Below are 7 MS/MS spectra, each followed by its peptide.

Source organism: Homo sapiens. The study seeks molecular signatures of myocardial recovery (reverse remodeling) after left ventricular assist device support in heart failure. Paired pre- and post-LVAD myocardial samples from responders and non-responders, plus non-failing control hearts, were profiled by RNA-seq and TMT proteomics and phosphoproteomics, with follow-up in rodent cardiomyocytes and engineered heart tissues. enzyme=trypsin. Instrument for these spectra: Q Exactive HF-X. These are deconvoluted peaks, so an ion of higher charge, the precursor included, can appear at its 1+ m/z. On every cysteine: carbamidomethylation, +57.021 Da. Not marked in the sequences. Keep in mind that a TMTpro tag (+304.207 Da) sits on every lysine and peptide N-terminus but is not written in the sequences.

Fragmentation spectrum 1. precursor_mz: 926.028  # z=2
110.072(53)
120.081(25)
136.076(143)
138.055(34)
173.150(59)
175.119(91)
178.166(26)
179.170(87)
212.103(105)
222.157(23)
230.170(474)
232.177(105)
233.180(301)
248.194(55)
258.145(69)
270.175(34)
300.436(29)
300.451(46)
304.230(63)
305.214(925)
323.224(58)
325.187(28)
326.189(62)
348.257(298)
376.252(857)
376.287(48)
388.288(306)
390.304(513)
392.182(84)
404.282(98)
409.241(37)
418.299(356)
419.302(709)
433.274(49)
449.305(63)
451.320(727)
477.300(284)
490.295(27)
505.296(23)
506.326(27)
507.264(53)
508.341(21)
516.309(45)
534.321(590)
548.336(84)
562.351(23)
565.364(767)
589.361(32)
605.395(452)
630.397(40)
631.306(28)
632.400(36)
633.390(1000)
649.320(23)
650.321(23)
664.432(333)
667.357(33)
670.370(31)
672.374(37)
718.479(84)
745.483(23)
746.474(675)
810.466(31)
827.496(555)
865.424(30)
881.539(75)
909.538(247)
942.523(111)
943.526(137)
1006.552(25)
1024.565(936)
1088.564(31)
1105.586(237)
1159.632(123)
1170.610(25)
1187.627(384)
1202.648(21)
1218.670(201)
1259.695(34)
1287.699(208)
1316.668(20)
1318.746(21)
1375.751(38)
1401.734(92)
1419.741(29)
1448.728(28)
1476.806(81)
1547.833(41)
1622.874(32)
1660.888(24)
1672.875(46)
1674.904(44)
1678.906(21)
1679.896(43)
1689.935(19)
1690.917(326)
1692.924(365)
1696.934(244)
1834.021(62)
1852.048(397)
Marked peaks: {"y1 +K": 451.320, "y2 +N": 565.364, "y3 +V": 664.432, "y4 +Y": 827.496, "y5 +D": 942.523, "y6 +Y": 1105.586, "y7 +L": 1218.670, "b1 +A": 376.252, "b2 +T": 477.300, "b3 +G": 534.321, "b4 +V": 633.390, "b5 +L": 746.474, "b6 +Y": 909.538, "b7 +D": 1024.565, "b8 +Y": 1187.627, "y2-NH3": 548.336, "y4-NH3": 810.466, "y6-NH3": 1088.564, "b3-H2O": 516.309, "b7-H2O": 1006.552, "a1": 348.257, "a2": 449.305, "a3": 506.326, "a4": 605.395, "a5": 718.479, "a6": 881.539, "a8": 1159.632, "int(TGV)": 258.145, "int(LYD)": 392.182, "imm(Y)": 136.076, "tag ion": 305.214}
Call: ATGVLYDYVNK
Chance of being right: 99%
Elemental formula: C73[13C]14H137N15[15N]4O24; Bond coverage: 10 of 10; Order taken from the database: none

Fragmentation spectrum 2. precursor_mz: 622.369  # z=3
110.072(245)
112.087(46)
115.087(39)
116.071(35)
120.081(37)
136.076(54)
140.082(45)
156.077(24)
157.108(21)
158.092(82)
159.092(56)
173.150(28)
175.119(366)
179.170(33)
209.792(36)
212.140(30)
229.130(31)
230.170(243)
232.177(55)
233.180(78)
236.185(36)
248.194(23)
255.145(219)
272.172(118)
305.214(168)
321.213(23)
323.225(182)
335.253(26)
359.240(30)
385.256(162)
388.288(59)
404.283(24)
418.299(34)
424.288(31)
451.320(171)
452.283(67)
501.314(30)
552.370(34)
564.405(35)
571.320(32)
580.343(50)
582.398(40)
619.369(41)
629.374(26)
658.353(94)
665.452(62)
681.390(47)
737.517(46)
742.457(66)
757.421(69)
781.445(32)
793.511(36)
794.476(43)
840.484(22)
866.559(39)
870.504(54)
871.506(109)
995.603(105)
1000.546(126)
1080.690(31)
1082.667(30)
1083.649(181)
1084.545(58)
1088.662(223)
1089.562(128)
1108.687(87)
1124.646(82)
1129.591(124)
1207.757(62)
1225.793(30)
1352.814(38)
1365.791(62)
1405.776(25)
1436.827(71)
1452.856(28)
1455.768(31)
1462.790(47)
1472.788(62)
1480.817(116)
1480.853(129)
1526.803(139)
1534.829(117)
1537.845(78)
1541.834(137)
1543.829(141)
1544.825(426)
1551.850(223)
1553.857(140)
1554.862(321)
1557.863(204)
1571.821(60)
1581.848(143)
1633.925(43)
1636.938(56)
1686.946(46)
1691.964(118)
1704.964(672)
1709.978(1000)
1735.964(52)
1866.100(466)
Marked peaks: {"y1 +R": 175.119, "y2 +P": 272.172, "y3 +L": 385.256, "y5 +GE": 571.320, "y6 +S": 658.353, "y7 +V": 757.421, "y8 +L": 870.504, "b1 +K": 737.517, "b2 +E": 866.559, "b3 +E": 995.603, "b4 +L": 1108.687, "b5 +V": 1207.757, "b8 +SGE": 1480.853, "y1-H2O": 157.108, "y1-NH3": 158.092, "y2-NH3": 255.145, "a4": 1080.690, "a8": 1452.856, "imm(R-NH3)": 112.087, "tag ion": 305.214}
Call: KEELVSGELPR
Chance of being right: 99%
Elemental formula: C70[13C]14H143N17[15N]4O25; Bond coverage: 9 of 10; Order taken from the database: G7-E8

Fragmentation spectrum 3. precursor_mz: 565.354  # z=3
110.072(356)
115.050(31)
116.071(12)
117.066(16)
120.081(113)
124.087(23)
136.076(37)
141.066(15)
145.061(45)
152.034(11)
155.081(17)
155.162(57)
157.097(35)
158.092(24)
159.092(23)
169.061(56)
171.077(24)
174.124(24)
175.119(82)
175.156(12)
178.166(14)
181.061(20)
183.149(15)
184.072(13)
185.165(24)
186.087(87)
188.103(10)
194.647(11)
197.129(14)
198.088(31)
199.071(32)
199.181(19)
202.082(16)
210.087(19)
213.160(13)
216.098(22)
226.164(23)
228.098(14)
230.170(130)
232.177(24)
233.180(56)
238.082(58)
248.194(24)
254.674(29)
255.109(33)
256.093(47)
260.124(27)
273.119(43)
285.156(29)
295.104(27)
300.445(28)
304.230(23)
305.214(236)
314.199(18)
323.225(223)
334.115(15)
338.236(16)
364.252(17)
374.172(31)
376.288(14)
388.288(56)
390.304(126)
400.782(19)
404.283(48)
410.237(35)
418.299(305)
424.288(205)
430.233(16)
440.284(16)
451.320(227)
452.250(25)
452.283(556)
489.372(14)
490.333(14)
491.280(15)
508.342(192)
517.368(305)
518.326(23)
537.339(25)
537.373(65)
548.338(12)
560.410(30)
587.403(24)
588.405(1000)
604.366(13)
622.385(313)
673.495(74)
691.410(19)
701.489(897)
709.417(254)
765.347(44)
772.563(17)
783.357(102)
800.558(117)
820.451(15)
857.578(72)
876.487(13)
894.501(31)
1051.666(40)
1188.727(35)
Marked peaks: {"y1 +K": 451.320, "y1 2+": 226.164, "y2 +G": 508.342, "y2 2+": 254.674, "y4 +GG": 622.385, "y5 +S": 709.417, "y7 +GQ": 894.501, "b1 +I": 418.299, "b2 +V": 517.368, "b3 +A": 588.405, "b4 +L": 701.489, "b5 +V": 800.558, "b6 +G": 857.578, "y2-H2O": 490.333, "y3-NH3": 548.338, "y5-H2O": 691.410, "y6-NH3": 820.451, "y6-H2O 2+": 410.237, "y7-H2O": 876.487, "a1": 390.304, "a2": 489.372, "a3": 560.410, "a4": 673.495, "a5": 772.563, "int(GG)": 115.050, "int(SG-CO)": 117.066, "int(SG)": 145.061, "int(VG)": 157.097, "int(GQ-CO)": 158.092, "int(SGG-H2O)": 184.072, "int(LV-CO)": 185.165, "int(GQ)": 186.087, "int(QS-CO)": 188.103, "int(QS-H2O)": 198.088, "int(SGG)": 202.082, "int(LV)": 213.160, "int(QS)": 216.098, "int(GQS-H2O)": 255.109, "int(GQS)": 273.119, "int(VGQ)": 285.156, "tag ion": 305.214}
Call: IVALVGQSGGGK
Chance of being right: 99%
Elemental formula: C63[13C]14H134N16[15N]4O21; Bond coverage: 10 of 11; Order taken from the database: none

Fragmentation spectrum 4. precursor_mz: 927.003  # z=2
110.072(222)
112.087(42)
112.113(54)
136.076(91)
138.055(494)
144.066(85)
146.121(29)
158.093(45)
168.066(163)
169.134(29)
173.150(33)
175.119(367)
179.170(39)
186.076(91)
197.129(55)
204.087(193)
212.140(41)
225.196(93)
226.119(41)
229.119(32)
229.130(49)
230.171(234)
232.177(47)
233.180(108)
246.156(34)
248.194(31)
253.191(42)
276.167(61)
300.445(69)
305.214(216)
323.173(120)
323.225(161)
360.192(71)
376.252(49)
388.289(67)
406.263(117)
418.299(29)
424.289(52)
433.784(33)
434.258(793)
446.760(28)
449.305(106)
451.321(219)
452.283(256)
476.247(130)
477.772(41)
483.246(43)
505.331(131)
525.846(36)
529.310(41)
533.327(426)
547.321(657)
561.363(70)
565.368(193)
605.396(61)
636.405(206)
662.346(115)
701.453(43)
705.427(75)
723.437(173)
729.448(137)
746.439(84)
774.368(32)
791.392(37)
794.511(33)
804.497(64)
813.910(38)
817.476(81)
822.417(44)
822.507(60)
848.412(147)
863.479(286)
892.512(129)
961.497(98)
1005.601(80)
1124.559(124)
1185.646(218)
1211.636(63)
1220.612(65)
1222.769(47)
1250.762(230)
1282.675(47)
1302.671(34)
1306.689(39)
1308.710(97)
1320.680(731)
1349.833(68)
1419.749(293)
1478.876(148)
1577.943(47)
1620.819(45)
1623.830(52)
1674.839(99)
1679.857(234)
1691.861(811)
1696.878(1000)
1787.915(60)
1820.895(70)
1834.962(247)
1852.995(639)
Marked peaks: {"y1 +R": 175.119, "y2 +A": 246.156, "y5 +STI": 547.321, "y6 +D": 662.346, "y7 +E": 791.392, "y8 +G": 848.412, "y9 +I": 961.497, "y10 +Y": 1124.559, "y12 +PV": 1320.680, "y13 +V": 1419.749, "b1 +E": 434.258, "b2 +V": 533.327, "b4 +PV": 729.448, "b5 +Y": 892.512, "b6 +I": 1005.601, "b9 +GED": 1306.689, "y1-NH3": 158.093, "y2-NH3": 229.130, "y5-H2O": 529.310, "y7-NH3": 774.368, "y12-H2O": 1302.671, "a1": 406.263, "a2": 505.331, "a4": 701.453, "parent": 1852.995, "int(PVY)": 360.192, "imm(R-NH3)": 112.087, "imm(Y)": 136.076, "tag ion": 305.214}
Call: EVPVYIGEDSTIAR
Chance of being right: 99%
Elemental formula: C76[13C]7H134N18[15N]2O27; Bond coverage: 10 of 13; Order taken from the database: P3-V4, S10-I12

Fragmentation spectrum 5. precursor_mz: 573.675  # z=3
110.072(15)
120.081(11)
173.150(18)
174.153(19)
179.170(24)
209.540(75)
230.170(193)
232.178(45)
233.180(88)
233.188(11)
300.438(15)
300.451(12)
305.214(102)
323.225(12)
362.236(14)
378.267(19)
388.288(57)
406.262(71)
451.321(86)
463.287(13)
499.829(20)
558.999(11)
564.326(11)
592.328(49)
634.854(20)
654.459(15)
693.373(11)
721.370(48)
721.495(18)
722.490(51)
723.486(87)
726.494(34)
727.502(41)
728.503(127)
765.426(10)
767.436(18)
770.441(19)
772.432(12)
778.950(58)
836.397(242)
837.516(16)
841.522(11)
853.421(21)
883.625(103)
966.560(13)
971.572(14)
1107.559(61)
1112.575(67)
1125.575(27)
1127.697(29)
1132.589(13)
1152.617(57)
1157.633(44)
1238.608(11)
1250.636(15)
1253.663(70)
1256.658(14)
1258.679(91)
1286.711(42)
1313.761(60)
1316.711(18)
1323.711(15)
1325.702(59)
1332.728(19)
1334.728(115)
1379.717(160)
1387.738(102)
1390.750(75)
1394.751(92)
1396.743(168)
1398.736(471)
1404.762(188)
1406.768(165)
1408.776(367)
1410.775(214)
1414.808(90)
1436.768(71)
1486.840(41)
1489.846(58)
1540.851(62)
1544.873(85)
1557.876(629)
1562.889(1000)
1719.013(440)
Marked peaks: {"y1 +K": 451.321, "y2 +K": 883.625, "y3 2+ +D": 499.829, "y4 +E": 1127.697, "y6 +GE": 1313.761, "b1 +T": 406.262, "b2 +G": 463.287, "b3 +E": 592.328, "b4 +E": 721.370, "b5 +D": 836.397, "b6 2+ +K": 634.854, "a1": 378.267, "a4": 693.373, "parent": 1719.013, "tag ion": 305.214}
Call: TGEEDKK
Chance of being right: 90%
Elemental formula: C56[13C]21H130N12[15N]6O24; Bond coverage: 6 of 6; Order taken from the database: none

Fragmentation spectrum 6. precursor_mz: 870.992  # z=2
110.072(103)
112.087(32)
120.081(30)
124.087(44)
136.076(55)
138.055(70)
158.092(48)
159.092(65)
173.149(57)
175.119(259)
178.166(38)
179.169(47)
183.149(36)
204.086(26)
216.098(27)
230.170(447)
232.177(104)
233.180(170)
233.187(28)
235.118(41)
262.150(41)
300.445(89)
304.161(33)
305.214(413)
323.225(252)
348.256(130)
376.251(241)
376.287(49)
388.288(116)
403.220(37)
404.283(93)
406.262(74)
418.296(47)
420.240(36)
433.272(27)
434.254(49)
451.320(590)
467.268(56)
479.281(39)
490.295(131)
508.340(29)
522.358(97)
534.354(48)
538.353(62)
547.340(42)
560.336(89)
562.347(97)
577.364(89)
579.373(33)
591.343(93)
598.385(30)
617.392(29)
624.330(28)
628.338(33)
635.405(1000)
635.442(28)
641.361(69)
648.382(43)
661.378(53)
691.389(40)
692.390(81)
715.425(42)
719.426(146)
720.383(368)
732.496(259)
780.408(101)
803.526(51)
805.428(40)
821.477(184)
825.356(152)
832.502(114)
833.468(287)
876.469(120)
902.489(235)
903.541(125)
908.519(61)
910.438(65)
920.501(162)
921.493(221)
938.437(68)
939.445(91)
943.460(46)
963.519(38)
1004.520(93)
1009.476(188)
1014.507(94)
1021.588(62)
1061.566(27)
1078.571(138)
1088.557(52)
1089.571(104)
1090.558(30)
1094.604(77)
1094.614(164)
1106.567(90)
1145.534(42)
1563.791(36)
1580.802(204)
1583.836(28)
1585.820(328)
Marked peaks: {"y1 +K": 451.320, "y2 +S": 538.353, "y3 +P": 635.405, "y4 +W": 821.477, "y5 +S": 908.519, "b1 +A": 376.251, "b2 +N": 490.295, "b3 +T": 591.343, "b4 +E": 720.383, "b5 +L": 833.468, "b6 +S": 920.501, "y3-H2O": 617.392, "b6-H2O": 902.489, "a1": 348.256, "a4": 692.390, "imm(W)": 159.092, "tag ion": 305.214}
Call: ANTELSWPSK
Chance of being right: 99%
Elemental formula: C66[13C]14H127N15[15N]4O23; Bond coverage: 9 of 9; Order taken from the database: none

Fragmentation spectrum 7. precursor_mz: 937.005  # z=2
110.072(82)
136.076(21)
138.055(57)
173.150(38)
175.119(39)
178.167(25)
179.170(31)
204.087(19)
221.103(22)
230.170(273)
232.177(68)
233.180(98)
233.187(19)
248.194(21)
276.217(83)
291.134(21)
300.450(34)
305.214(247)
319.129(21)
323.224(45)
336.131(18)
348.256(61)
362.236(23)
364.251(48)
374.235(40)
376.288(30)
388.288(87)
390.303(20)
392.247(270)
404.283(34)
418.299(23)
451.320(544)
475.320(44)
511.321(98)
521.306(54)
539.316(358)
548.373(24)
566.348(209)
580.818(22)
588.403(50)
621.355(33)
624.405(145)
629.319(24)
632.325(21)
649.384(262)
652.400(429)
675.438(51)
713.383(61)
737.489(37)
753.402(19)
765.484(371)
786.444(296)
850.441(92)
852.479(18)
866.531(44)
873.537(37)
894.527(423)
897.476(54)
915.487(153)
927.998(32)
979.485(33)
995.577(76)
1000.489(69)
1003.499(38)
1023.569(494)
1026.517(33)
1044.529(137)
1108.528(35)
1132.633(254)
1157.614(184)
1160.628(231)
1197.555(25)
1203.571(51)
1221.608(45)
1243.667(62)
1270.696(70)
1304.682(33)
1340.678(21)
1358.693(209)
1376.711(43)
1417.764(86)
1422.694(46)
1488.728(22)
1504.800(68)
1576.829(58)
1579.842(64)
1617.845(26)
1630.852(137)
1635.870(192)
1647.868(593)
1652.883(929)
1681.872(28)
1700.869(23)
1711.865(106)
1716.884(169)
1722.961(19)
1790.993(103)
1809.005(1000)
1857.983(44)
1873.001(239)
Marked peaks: {"y1 +K": 451.320, "y2 +D": 566.348, "y3 +M[+15.9949]": 713.383, "y4 +H": 850.441, "y5 +E": 979.485, "y6 +E": 1108.528, "y7 +L": 1221.608, "b1 +S": 392.247, "b2 +F": 539.316, "b3 +I": 652.400, "b4 +L": 765.484, "b5 +E": 894.527, "b6 +E": 1023.569, "b7 +H": 1160.628, "b7 2+": 580.818, "b9 +M[+15.9949]D": 1422.694, "y3-CH4SO": 649.384, "y4-CH4SO": 786.444, "y5-CH4SO": 915.487, "y6-CH4SO": 1044.529, "y7-CH4SO": 1157.614, "y8-CH4SO": 1270.696, "y9-CH4SO": 1417.764, "b2-H2O": 521.306, "b8-CH4SO": 1243.667, "b9-CH4SO": 1358.693, "a1": 364.251, "a2": 511.321, "a3": 624.405, "a4": 737.489, "a5": 866.531, "a6": 995.577, "a7": 1132.633, "parent-H2O 2+": 927.998, "parent": 1873.001, "imm(H)": 110.072, "tag ion": 305.214}
Call: SFILEEHM[+15.9949]DK
Chance of being right: 99%
Elemental formula: C71[13C]14H135N15[15N]4O25S; Bond coverage: 9 of 9; Order taken from the database: none